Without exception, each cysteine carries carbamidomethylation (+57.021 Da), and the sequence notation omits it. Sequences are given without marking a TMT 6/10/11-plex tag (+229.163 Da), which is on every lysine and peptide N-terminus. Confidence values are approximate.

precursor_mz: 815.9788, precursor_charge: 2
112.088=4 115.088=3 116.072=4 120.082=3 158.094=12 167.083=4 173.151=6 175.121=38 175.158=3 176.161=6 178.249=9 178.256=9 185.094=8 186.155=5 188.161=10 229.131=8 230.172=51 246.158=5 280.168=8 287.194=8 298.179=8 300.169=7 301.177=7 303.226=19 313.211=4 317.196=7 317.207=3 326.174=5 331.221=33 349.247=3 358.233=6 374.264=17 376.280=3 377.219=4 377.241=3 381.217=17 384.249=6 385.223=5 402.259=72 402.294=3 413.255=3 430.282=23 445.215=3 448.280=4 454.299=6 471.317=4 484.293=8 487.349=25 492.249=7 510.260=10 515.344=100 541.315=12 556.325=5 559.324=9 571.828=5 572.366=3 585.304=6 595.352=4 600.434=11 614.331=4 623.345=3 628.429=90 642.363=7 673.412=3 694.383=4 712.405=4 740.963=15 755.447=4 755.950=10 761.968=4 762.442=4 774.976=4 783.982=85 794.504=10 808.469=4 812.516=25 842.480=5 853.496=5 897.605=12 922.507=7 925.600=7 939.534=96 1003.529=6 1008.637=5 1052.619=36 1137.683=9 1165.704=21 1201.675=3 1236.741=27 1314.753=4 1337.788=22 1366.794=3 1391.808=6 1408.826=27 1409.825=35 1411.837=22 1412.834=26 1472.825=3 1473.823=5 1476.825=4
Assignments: 175.121: y1+ | 246.158: y2+ | 317.196: y3+ | 430.282: y4+ | 559.324: y5+ | 1003.529: y9+ | 331.221: b1+ | 402.259: b2+ | 515.344: b3+ | 628.429: b4+ | 812.516: b6+ | 925.600: b7+ | 1201.675: b9+ | 158.094: y1-NH3+ | 229.131: y2-NH3+ | 300.169: y3-NH3+ | 413.255: y4-NH3+ | 541.315: y5-H2O+ | 755.447: y7-CH4SO+ | 842.480: y8-CH4SO+ | 939.534: y9-CH4SO+ | 1052.619: y10-CH4SO+ | 1165.704: y11-CH4SO+ | 1236.741: y12-CH4SO+ | 642.363: y12-NH3++ | 384.249: b2-H2O+ | 794.504: b6-H2O+ | 1008.637: b8-CH4SO+ | 1137.683: b9-CH4SO+ | 303.226: a1+ | 374.264: a2+ | 487.349: a3+ | 600.434: a4+ | 897.605: a7+ | 783.982: precursor-CH4SO++ | 167.083: int. PS-H2O | 185.094: int. PS | 280.168: int. LPS-H2O | 298.179: int. LPS | 445.215: int. PSIM[Oxidation] | 112.088: imm(R-NH3) | 230.172: intact tag
Peptide call: TALLPSIM[Oxidation]EIAAR, 0.99
Mods: oxidation on M8 | Chemical formula: C69[13C]4H128N17[15N]O21S | Calculated monoisotopic mass: 1629.9327 Da | Matched intensity: 69% | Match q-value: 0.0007 | Taxon: Desulfitobacterium hafniense | Precursor neutral mass: 1629.943 Da

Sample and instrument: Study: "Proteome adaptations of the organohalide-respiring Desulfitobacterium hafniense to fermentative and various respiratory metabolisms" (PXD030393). The sample under study is from Desulfitobacterium hafniense DCB-2. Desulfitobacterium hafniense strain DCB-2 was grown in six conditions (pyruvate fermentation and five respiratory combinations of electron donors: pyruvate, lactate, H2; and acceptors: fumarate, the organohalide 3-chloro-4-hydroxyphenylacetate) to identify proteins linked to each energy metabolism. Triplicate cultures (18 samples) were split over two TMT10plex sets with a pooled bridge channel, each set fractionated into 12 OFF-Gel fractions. The peptides come from proteins digested with trypsin. Acquisition: HCD on Orbitrap Fusion Lumos.